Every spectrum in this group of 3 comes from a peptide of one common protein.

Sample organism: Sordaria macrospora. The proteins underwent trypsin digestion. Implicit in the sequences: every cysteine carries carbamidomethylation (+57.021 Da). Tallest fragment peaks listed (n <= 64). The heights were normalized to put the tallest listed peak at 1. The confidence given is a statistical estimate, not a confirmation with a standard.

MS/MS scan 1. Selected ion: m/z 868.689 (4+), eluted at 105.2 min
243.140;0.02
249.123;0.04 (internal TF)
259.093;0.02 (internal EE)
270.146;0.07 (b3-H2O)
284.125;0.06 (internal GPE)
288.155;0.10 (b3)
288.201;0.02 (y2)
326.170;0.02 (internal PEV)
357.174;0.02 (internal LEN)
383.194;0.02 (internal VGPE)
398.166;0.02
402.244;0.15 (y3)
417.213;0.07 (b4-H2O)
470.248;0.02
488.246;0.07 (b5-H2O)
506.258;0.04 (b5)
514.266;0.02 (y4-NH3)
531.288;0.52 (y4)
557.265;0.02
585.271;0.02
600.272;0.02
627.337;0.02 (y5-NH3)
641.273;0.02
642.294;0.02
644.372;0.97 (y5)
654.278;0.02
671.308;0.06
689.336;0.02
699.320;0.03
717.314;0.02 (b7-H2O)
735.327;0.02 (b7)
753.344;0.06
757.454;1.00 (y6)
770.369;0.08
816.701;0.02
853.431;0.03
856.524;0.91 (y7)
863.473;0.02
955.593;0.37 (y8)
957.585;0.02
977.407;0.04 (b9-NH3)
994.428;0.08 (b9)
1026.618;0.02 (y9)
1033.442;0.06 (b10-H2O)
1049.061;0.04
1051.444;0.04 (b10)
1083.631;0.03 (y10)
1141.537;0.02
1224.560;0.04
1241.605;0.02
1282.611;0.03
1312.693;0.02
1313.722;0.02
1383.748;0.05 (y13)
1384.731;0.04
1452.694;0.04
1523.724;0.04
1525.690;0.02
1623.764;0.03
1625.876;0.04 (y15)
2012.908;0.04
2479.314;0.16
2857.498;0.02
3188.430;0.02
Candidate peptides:
1. SVTFANDCVGPEVEEIVNKADNGAVVLLENLR, probability 0.99

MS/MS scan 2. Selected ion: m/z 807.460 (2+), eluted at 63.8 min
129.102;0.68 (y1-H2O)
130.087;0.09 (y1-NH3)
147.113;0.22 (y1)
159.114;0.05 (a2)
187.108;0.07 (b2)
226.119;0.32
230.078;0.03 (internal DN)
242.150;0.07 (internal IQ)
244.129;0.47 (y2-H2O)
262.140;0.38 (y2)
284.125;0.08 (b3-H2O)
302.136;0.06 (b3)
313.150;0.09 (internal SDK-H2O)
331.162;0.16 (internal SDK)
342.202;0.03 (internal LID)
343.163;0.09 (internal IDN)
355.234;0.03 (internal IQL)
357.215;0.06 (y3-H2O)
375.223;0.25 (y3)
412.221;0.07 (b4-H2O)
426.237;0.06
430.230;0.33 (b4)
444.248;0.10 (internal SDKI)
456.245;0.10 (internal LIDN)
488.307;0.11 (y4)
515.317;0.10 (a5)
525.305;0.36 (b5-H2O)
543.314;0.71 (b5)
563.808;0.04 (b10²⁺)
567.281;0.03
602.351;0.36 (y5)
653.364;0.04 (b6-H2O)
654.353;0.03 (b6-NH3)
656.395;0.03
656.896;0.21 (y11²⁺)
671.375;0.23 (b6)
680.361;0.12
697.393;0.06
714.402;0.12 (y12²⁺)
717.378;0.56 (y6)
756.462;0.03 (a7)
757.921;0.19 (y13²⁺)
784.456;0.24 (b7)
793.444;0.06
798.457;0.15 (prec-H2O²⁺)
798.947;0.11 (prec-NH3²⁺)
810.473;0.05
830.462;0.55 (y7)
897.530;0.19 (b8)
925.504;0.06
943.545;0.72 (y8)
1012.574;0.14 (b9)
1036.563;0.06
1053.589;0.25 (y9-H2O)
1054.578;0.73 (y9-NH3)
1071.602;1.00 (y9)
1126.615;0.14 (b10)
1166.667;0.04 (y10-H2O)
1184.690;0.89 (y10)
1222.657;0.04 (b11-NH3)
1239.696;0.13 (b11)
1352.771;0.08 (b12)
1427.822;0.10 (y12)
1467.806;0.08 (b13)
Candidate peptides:
1. VSDKIQLIDNLLDK, probability 0.99

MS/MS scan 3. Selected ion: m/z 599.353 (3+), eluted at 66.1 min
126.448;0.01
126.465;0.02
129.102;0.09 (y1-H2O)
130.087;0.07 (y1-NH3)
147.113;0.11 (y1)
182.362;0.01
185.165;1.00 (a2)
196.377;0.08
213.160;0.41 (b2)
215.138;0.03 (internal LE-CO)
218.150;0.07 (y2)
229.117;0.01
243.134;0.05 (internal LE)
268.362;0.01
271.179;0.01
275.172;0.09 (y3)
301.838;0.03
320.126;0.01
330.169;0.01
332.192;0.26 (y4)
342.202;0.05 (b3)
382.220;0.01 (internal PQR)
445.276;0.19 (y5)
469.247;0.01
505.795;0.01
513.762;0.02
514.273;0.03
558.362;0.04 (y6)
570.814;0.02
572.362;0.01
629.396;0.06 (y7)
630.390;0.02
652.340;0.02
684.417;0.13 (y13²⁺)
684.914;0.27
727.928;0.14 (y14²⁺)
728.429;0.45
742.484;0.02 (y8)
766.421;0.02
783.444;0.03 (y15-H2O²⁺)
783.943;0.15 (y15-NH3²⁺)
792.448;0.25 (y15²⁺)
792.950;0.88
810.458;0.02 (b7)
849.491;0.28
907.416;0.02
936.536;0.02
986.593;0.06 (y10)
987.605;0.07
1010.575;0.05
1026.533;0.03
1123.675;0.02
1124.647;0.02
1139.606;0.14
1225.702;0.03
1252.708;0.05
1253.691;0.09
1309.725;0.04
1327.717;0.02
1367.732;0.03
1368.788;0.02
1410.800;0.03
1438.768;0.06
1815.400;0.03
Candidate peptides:
1. VLESPQRPFLAILGGAK, probability 0.99

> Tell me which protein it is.
Phosphoglycerate kinase (SMACR_03048, A0A8S8ZW14).

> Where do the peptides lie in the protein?
SVTFANDCVGPEVEEIVNKADNGAVVLLENLR (92-123), VLESPQRPFLAILGGAK (200-216), VSDKIQLIDNLLDK (217-230).

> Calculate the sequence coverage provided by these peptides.
Of 418 residues, they cover 63 (15%).